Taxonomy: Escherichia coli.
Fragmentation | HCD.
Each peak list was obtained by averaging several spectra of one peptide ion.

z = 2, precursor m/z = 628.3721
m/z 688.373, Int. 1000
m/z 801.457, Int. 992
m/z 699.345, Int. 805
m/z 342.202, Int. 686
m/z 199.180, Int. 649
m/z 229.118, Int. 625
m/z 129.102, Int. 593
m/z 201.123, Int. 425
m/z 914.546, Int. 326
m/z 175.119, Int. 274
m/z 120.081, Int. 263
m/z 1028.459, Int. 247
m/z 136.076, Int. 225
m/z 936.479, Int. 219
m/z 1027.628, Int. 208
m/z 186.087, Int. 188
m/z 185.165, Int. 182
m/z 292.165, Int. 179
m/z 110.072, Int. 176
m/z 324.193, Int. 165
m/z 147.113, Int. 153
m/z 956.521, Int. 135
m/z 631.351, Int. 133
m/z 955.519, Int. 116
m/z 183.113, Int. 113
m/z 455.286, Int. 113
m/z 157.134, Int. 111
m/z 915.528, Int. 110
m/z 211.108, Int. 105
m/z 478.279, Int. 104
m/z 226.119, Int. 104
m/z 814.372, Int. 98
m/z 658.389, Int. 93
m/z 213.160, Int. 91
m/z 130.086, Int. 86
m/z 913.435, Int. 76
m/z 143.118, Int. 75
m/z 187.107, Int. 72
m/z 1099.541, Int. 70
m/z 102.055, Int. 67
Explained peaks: 102.055 a1; 175.119 y1; 185.165 internal VL-CO; 186.087 internal QG; 201.123 a2; 211.108 b2-H2O; 213.160 internal VL; 229.118 b2; 324.193 b3-H2O; 342.202 b3; 455.286 b4; 631.351 y6; 688.373 y7; 801.457 y8; 914.546 y9; 1027.628 y10
Sequences that fit: {"EVLIIGTQGGIR": "secure, 99%"}
Mods: none; Calculated monoisotopic mass: 1254.7296 Da; Cleavages seen: 6 of 11; Source protein: D-xylonate dehydratase YagF (yagF, P77596); Location: 63-74; Organism: Escherichia coli